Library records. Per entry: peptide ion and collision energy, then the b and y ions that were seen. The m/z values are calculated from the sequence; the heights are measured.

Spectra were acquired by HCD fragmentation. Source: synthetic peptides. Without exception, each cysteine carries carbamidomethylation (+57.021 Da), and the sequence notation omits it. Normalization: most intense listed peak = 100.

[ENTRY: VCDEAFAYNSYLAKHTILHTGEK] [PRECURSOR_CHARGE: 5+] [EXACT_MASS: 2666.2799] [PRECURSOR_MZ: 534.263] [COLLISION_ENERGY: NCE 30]
Mass	Relative	assignment
147.11	26	y1
260.11	34	b2
276.16	5	y2
333.18	21	y3
375.13	34	b3
434.22	46	y4
449.75	12	y8++
449.93	4	y12+++
504.18	41	b4
518.28	35	y9++
533.29	32	y14+++
575.21	100	b5
582.33	15	y10++
617.85	40	y11++
625.66	40	y16+++
649.34	29	y17+++
674.39	71	y12++
684.37	61	y6
722.28	35	b6
755.92	55	y13++
793.32	15	b7
797.45	31	y7
799.44	86	y14++
856.46	90	y15++
898.50	31	y8
937.99	13	y16++
1035.56	33	y9

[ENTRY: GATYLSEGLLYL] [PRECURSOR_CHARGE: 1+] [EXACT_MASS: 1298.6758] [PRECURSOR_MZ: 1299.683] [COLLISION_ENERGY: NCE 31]
Mass	Relative	assignment
230.11	48	b3
295.17	52	y2
506.26	96	b5
593.29	33	b6
722.34	35	b7
779.36	90	b8
892.44	100	b9
1005.53	33	b10

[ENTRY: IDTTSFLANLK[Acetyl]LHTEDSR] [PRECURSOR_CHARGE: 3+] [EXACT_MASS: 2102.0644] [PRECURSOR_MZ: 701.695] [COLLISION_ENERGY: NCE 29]
Mass	Relative	assignment
175.12	4	y1
229.12	41	b2
262.15	65	y2
330.17	14	b3
372.67	2	y6++
377.18	8	y3
429.21	1	y7++
431.21	1	b4
506.22	7	y4
514.26	13	y8++
518.25	1	b5
570.80	12	y9++
607.27	25	y5
627.83	33	y10++
663.34	84	y11++
665.31	5	b6
719.89	75	y12++
744.33	41	y6
793.42	64	y13++
836.94	100	y14++
857.41	31	y7
887.46	42	y15++
937.98	55	y16++
995.50	54	y17++
1027.52	26	y8
1140.60	9	y9
1254.64	15	y10
1325.68	17	y11
1438.76	4	y12

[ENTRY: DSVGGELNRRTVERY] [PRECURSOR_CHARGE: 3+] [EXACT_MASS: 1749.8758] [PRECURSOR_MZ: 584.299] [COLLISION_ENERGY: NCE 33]
Mass	Relative	assignment
203.07	100	b2
338.18	25	y2
725.38	100	y12++

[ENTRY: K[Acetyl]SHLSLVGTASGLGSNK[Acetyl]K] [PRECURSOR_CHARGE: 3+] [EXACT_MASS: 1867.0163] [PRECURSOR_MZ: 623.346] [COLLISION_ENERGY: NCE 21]
Mass	Relative	assignment
147.11	10	y1
344.70	8	y6++
404.24	4	b7++
416.73	9	y8++
431.26	5	y3
452.25	4	y9++
483.27	18	b9++
518.29	18	y4
518.79	19	b10++
531.28	9	y11++
562.31	19	b11++
575.31	100	y5
590.82	16	b12++
675.87	9	b14++
688.40	23	y6
745.42	40	y7
807.47	16	b7
832.45	46	y8
864.49	9	b8
1036.58	5	b10
1061.56	3	y11
1180.63	13	b12

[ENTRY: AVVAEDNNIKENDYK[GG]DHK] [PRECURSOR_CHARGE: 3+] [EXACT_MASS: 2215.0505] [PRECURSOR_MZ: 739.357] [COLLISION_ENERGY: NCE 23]
Mass	Relative	assignment
171.11	30	b2
270.18	17	b3
284.17	5	y2
341.22	6	b4
402.70	2	y5++
470.26	2	b5
517.24	2	y7++
641.34	1	y4
645.81	3	y9++
706.84	1	b13++
759.37	1	y11++
804.40	2	y5
816.39	6	y12++
873.91	20	y13++
919.43	1	y6
926.46	1	b9
938.43	37	y14++
966.95	3	b16++
973.95	100	y15++
1023.48	93	y16++
1035.48	1	b17++

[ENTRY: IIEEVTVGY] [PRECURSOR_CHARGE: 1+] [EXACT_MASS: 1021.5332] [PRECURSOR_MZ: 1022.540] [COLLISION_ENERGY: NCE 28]
Mass	Relative	assignment
227.18	26	b2
239.10	7	y2
338.17	4	y3
356.22	35	b3
439.22	7	y4
485.26	100	b4
584.33	47	b5
685.38	51	b6
784.45	11	b7
841.47	16	b8

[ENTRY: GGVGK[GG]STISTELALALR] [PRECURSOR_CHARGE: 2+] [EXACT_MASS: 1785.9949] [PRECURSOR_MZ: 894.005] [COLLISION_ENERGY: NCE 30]
Mass	Relative	assignment
175.12	12	y1
214.12	6	b3
271.14	10	b4
288.20	6	y2
359.24	22	y3
472.32	13	y4
513.28	45	b5
543.36	12	y5
600.31	15	b6
656.45	14	y6
701.36	7	b7
758.94	8	y13++
785.49	14	y7
787.45	16	y14++
814.44	17	b8
836.98	17	y15++
865.49	5	y16++
886.54	24	y8
901.47	3	b9
973.57	100	y9
1086.65	42	y10
1187.70	51	y11
1274.73	95	y12
1315.69	3	b13

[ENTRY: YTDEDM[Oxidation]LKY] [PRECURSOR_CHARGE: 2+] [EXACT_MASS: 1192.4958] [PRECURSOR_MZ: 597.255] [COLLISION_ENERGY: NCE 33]
Mass	Relative	assignment
182.08	21	y1
265.12	44	b2
310.18	56	y2
380.15	7	b3
423.26	17	y3
506.72	3	b8++
570.30	17	y4
624.21	4	b5
685.32	20	y5
771.25	6	b6
814.37	28	y6
929.39	100	y7
1012.43	9	b8
1030.44	65	y8

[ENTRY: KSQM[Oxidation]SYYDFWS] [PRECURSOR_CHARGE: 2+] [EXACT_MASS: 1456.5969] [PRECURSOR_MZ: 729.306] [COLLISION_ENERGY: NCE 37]
Mass	Relative	assignment
106.05	7	y1
216.13	7	b2
292.13	54	y2
344.19	11	b3
439.20	3	y3
491.23	11	b4
578.26	17	b5
741.32	48	b6
904.39	22	b7
1019.41	100	b8
1166.48	26	b9

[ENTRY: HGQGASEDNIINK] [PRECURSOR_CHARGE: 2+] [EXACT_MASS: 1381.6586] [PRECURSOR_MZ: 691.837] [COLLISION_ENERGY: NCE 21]
Mass	Relative	assignment
147.11	25	y1
195.09	100	b2
261.16	100	y2
323.15	35	b3
374.24	47	y3
380.17	9	b4
448.68	5	b9++
451.20	28	b5
487.32	9	y4
505.22	28	b10++
538.24	10	b6
561.76	8	b11++
594.80	8	y11++
601.37	55	y5
618.78	5	b12++
623.31	33	y12++
667.28	16	b7
716.39	15	y6
782.31	50	b8
845.44	7	y7
896.35	25	b9
932.47	25	y8
1003.51	10	y9
1009.43	75	b10
1060.53	49	y10
1122.52	89	b11
1188.59	62	y11
1236.56	28	b12
1245.61	48	y12

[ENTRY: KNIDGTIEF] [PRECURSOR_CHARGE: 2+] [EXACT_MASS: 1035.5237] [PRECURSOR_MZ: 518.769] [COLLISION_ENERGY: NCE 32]
Mass	Relative	assignment
166.09	100	y1
295.13	6	y2
356.23	7	b3
471.26	17	b4
629.33	45	b6
742.41	40	b7
871.45	27	b8

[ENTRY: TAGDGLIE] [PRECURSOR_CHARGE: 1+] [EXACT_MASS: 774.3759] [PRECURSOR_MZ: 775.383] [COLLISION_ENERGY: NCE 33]
Mass	Relative	assignment
148.06	16	y1
173.09	47	b2
230.11	28	b3
261.14	77	y2
345.14	67	b4
402.16	56	b5
515.25	100	b6
628.33	14	b7

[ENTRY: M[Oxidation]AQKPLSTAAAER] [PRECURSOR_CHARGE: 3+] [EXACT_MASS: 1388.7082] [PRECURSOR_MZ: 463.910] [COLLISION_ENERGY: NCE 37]
Mass	Relative	assignment
175.12	63	y1
219.08	10	b2
223.62	2	y4++
238.12	2	b4++
286.65	2	b5++
304.16	9	y2
347.14	17	b3
375.20	38	y3
386.70	1	b7++
446.24	100	y4
458.25	2	y9++
475.23	4	b4
517.27	81	y5
522.30	2	y10++
572.29	2	b5
618.32	41	y6
685.37	3	b6
705.35	51	y7
772.40	2	b7
818.44	9	y8
873.45	1	b8
915.49	33	y9
1043.58	1	y10